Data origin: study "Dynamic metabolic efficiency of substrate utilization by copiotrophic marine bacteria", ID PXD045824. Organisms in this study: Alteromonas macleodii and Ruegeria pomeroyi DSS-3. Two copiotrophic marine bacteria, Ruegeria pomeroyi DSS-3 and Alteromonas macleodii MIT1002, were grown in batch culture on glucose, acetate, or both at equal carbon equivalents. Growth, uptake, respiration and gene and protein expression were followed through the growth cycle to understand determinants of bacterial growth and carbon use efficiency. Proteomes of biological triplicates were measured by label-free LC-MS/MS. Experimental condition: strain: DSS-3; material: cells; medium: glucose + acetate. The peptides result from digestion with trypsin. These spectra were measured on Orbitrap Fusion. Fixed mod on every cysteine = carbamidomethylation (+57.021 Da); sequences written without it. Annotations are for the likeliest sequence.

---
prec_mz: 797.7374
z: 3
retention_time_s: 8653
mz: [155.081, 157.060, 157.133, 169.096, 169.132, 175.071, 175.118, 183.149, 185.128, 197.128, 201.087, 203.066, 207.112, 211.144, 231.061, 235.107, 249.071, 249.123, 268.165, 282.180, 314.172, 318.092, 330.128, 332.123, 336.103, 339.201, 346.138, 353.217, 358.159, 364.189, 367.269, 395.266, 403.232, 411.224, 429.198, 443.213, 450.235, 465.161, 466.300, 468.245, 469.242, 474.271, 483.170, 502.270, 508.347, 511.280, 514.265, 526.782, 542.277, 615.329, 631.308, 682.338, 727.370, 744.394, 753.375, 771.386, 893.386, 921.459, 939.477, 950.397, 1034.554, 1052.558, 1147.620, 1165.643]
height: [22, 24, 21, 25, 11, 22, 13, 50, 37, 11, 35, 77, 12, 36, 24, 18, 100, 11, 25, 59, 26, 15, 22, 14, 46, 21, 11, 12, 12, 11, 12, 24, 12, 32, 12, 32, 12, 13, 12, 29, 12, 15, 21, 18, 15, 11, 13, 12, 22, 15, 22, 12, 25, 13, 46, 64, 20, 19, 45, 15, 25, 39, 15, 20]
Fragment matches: y2+ at 249.071, y3+ at 336.103, y4+ at 483.170, y8+ at 893.386, b2+ at 185.128, b3+ at 314.172, b4+ at 443.213, b5+ at 542.277, b8+ at 771.386, b10+ at 939.477, b11+ at 1052.558, b12+ at 1165.643, y2-H2O+ at 231.061, y3-H2O+ at 318.092, y4-H2O+ at 465.161, b7-H2O+ at 682.338, b8-H2O+ at 753.375, b10-H2O+ at 921.459, b11-H2O+ at 1034.554, a2+ at 157.133, int. GP at 155.081, int. AP at 169.096, int. SD-CO at 175.071, int. PL-CO at 183.149, int. AE at 201.087, int. SD at 203.066, int. FS-CO at 207.112, int. PL at 211.144, int. FS at 235.107, int. GPL at 268.165, int. PAL at 282.180, int. AEE at 330.128, int. GPLA at 339.201, int. APAL at 353.217, int. EEV at 358.159, int. PALI at 395.266, int. PLAE at 411.224, int. AEEV at 429.198, int. PALIL at 508.347
Putative peptide: LAEEVGTAPALILYGPLAEFSDD
Estimated confidence: near certain
Next best: n/a
Mods: none
Calculated mass: 2390.1893 Da
Backbone bonds with an ion: 12 of 22
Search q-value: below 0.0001
Source protein: uroporphyrinogen-III C-methyltransferase (cobA-2, Q5LPH5)
Position in protein: 220-242
Taxon: Ruegeria pomeroyi
Neutral mass: 2390.190 Da
Residues whose order the peaks leave open: L1-A2, G6-A8, P9-A10, L13-G15, P16-E19